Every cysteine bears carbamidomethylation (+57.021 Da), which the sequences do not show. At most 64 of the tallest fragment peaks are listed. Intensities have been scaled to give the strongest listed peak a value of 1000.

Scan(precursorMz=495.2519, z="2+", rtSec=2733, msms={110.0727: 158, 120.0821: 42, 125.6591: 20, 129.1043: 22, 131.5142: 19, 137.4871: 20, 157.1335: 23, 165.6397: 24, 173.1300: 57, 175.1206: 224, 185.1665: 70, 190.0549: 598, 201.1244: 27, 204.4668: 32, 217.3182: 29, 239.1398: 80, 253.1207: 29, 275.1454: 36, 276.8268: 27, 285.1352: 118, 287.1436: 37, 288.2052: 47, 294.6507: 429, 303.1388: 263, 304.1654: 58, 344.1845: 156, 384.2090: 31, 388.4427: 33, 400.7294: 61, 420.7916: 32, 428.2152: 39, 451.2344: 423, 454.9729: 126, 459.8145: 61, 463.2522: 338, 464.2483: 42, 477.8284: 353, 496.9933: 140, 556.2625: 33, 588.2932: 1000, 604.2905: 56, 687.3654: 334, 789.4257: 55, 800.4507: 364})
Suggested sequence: (ac)-M(ox)LVHFER
P(correct): 0.99
Other possibilities: nothing close
Molecular formula: C44H68N12O12S
Calculated monoisotopic mass: 988.4800 Da
Precursor error: +9.3 ppm
Bonds covered: 6 of 6
Protein match: PHD finger protein 20-like protein 1 (PHF20L1, A8MW92)
Position in protein: 43-49
Order not shown by the fragments: none
Identified fragments: y1 = 175.1206, y2 = 304.1654, y3 = 451.2344, y4 = 588.2932, y4(2+) = 294.6507, y5 = 687.3654, y5(2+) = 344.1845, y6 = 800.4507, y6(2+) = 400.7294, b1 = 190.0549, b2 = 303.1388, b2-64 = 239.1398, a2 = 275.1454, precursor-64(2+) = 463.2522, int. HF = 285.1352, int. VHF = 384.2090, imm. H = 110.0727, imm. F = 120.0821

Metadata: Organism: Homo sapiens. Cleavage enzyme: trypsin. Frag. method: HCD.